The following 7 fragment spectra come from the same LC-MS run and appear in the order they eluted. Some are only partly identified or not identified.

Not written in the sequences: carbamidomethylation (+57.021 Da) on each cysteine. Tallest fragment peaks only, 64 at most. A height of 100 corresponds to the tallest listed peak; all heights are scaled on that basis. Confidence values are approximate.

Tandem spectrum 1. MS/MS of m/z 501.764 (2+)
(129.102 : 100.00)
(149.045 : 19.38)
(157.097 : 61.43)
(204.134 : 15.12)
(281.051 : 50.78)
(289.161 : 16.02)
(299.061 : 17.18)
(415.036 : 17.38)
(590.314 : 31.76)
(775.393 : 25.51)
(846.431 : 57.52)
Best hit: GVAGQTGDLGK
Confidence: highly likely, 90%
Peak assignments:
129.102	a2
157.097	b2
204.134	y2
590.314	y6
775.393	y8
846.431	y9

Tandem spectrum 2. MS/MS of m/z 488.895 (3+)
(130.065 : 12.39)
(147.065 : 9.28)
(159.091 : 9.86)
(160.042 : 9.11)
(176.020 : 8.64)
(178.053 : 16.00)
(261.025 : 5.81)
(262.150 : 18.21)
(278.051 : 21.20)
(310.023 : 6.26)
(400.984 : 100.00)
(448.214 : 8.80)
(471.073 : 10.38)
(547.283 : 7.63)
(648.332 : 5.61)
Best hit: KDDGSQWTVADSR
Confidence: highly likely, 90%
Peak assignments:
159.091	W immonium
262.150	y2
448.214	y4
547.283	y5
648.332	y6

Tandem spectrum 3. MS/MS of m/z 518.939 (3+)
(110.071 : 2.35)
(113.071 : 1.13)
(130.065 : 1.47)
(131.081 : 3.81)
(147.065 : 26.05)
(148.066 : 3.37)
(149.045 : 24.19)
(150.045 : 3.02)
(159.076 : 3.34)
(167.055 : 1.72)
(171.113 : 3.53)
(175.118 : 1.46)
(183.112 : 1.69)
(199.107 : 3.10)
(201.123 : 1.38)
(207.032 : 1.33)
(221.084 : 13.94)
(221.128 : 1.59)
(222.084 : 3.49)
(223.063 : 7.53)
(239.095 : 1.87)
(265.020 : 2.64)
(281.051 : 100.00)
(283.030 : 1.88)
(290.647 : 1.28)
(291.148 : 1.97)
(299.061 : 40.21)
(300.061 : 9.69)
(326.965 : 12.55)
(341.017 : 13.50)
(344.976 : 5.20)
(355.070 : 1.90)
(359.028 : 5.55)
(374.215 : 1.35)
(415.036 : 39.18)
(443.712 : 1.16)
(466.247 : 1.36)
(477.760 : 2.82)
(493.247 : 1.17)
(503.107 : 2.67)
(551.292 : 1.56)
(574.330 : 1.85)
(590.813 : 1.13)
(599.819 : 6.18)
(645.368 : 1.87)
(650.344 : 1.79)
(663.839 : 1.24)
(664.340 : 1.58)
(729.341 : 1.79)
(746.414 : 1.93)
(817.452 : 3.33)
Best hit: ASPTPFHATASLAQR
Confidence: highly likely, 90%
Peak assignments:
110.071	H immonium
131.081	a2
159.076	b2
175.118	y1
374.215	y3
466.247	y13^3
477.760	y9^2
551.292	y10^2
574.330	y5
590.813	y11-H2O^2
599.819	y11^2
645.368	y6
650.344	y12^2
746.414	y7
817.452	y8

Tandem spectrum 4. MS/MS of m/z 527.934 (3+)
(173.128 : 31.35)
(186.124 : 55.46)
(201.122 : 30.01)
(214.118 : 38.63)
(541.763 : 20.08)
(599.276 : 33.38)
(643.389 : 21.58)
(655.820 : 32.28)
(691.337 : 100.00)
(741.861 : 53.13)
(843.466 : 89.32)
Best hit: VTAIDLDRDSYTGR
Confidence: highly likely, 90%
Peak assignments:
173.128	a2
201.122	b2
541.763	y9^2
599.276	y10^2
655.820	y11^2
691.337	y12^2
741.861	y13^2

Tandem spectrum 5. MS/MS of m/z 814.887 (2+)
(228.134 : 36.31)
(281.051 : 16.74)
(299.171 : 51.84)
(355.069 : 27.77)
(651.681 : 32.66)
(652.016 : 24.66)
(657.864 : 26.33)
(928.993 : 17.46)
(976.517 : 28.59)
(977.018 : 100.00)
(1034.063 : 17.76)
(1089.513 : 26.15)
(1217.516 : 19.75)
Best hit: LNAIEQM[+15.9949]M[+15.9949]AFETAK
Confidence: about even, 60%
Peak assignments:
228.134	b2
299.171	b3
1217.516	y10

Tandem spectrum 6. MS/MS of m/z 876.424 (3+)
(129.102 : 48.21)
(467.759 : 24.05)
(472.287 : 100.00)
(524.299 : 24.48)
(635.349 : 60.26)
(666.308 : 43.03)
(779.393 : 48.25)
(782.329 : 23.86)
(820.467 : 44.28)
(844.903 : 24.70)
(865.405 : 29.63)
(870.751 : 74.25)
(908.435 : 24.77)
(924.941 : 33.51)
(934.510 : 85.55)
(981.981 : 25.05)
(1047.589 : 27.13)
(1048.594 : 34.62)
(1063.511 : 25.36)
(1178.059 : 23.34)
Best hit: KGSTEYIEDNEENALNGKYPLSR
Confidence: highly likely, 90%
Peak assignments:
467.759	y8^2
472.287	y4
524.299	y9^2
635.349	y5
666.308	b6
779.393	b7
782.329	b14-NH3^2
820.467	y7
870.751	prec-NH3^3
908.435	b8
924.941	y16^2
934.510	y8
1047.589	y9
1048.594	y9+i
1178.059	y20^2

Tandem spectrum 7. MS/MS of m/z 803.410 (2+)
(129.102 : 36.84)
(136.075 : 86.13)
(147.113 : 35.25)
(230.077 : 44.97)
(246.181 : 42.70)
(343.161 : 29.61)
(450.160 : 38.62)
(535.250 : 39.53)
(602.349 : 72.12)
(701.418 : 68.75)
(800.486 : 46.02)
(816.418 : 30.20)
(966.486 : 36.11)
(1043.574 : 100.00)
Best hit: GGDYGIDQVVGADIVK
Confidence: almost certain, 99%
Peak assignments:
129.102	y1-H2O
136.075	Y immonium
147.113	y1
230.077	b3
246.181	y2
343.161	internal-DQV
450.160	b5
602.349	y6
701.418	y7
800.486	y8
1043.574	y10

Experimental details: Conditions of this sample: material: biological traces on historical clothing; extract: SDS-PAGE single band, trypsin digest. Enzymatic digestion was performed using trypsin. Source instrument: Orbitrap Astral.